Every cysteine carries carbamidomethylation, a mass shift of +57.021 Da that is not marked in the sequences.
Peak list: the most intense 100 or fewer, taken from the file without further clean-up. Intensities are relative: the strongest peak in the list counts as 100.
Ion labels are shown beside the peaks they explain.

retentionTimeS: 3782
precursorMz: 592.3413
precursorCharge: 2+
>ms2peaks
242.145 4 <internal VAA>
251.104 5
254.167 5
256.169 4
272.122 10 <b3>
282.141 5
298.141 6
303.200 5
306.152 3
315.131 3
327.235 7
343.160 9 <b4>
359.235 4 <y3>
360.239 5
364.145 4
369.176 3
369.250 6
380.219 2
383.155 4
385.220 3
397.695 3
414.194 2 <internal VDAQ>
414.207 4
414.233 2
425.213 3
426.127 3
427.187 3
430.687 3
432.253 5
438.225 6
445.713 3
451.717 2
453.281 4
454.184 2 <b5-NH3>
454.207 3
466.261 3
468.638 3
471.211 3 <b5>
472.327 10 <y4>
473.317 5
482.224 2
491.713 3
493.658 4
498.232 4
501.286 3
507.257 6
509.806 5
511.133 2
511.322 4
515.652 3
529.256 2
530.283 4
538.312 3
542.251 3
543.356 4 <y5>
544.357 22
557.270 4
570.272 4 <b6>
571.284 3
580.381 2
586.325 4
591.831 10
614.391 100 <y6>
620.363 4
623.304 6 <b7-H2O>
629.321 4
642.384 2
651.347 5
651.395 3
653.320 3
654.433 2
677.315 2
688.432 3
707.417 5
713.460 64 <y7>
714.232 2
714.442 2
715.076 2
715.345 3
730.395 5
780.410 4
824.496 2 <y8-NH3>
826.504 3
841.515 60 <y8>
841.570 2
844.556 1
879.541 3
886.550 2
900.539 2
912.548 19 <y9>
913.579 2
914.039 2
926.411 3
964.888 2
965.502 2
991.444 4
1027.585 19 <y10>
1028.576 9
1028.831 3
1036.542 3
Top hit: GVDAQVAALIAR (firm, 99%)
Chemical formula: C51H90N16O16
Bond coverage: 8 of 11
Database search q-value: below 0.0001
Protein: Mesothelin (MSLN, A6QP39)
Residues: 184-195
Order not shown by the fragments: G1-V2, I10-R12

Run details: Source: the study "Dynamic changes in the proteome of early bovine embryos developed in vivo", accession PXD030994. This one is from Bos taurus. Experimental condition: strain: Holstein (donor dams); material: pooled embryos; setting: developed in vivo; time: 8-12 cell stage. The proteins had been digested by trypsin. For these measurements the instrument was timsTOF Pro.